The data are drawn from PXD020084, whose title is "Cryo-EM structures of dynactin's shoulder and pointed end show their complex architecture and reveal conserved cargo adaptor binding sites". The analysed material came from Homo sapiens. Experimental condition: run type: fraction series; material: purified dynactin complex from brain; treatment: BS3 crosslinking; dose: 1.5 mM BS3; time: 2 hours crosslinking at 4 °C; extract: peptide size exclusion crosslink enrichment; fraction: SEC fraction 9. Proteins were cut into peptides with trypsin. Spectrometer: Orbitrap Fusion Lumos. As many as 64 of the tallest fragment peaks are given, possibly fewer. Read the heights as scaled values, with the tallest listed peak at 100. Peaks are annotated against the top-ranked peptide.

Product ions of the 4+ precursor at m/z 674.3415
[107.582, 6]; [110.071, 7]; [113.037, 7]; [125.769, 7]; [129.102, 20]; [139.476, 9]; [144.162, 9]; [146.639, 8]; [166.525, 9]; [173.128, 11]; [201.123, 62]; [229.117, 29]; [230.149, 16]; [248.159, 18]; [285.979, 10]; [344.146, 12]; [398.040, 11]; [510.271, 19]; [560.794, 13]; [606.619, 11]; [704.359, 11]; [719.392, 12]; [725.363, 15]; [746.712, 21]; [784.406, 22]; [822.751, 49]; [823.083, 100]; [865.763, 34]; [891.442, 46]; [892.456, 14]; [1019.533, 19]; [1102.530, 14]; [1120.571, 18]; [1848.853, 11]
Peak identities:
129.102 → y1-H2O
201.123 → a2
229.117 → b2
230.149 → y2-H2O
248.159 → y2
344.146 → b3
510.271 → y9++
560.794 → y10++
719.392 → y6
746.712 → y19+++
784.406 → y20+++
822.751 → y21+++
823.083 → y21+++ isotope
865.763 → y22+++
891.442 → y8
1019.533 → y9
1120.571 → y10
First choice: VEDLQFRVEEESITKGDLETQTK, 90%
Elemental formula: C115H188N30O44
Monoisotopic mass: 2693.3396 Da
Mass error: -1.0 ppm
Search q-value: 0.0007
Protein's organism: Homo sapiens
Order not fixed by the main ion series: Q5-I13, G16-D17, L18-Q21, T22-K23